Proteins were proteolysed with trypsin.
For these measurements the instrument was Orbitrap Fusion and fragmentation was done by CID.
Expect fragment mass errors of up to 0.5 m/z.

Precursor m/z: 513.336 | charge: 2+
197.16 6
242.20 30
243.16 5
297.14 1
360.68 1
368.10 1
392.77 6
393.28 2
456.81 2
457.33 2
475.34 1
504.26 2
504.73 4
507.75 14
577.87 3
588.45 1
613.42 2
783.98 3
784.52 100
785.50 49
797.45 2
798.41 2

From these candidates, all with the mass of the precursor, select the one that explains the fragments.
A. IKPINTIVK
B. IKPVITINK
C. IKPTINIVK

B; IKPVITINK.

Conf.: high, 99%
Explained peaks:
784.52,y7
392.77,y7 2+
242.20,b2
457.33,y4-H2O
785.50,y7 M+1